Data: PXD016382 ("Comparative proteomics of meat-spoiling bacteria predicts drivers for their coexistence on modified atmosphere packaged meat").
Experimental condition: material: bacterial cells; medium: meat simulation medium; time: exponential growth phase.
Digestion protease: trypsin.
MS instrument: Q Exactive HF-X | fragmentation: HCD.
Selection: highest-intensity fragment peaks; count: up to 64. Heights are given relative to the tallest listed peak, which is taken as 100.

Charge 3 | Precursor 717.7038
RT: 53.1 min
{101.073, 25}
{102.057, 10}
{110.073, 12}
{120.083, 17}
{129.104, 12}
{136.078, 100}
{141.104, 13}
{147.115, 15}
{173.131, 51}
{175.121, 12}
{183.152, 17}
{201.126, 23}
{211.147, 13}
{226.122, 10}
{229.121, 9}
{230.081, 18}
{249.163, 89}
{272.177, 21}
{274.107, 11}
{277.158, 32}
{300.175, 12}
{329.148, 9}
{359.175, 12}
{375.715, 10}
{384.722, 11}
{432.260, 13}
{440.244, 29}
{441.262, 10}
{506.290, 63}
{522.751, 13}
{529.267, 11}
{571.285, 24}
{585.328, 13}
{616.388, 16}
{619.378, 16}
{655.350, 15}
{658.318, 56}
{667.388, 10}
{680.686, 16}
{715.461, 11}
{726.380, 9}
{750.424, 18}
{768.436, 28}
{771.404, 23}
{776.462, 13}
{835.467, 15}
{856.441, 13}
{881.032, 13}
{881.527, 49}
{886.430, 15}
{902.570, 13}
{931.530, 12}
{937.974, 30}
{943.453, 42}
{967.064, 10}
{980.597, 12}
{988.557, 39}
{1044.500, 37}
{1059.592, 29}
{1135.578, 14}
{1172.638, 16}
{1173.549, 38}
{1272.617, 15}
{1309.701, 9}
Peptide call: LYYTSDVHGYLLSTDYIK - 90%
Precursor mass error: +15.0 ppm
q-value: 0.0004
Species: Leuconostoc gelidum
Fragment annotation: 110.073 (imm. H); 129.104 (y1-18); 136.078 (imm. Y); 147.115 (y1); 249.163 (a2); 277.158 (b2); 655.350 (y11^2); 726.380 (y6); 856.441 (y15^2); 937.974 (y16^2); 1172.638 (y10); 1309.701 (y11)
Probable second peptide in the scan: TVDNVQYLGNPIVANHQVALVIPHPR (4+, m/z 716.90): 175.121 (y1); 201.126 (b2); 272.177 (y2); 506.290 (y4); 529.267 (b5); 619.378 (y5); 902.570 (y8)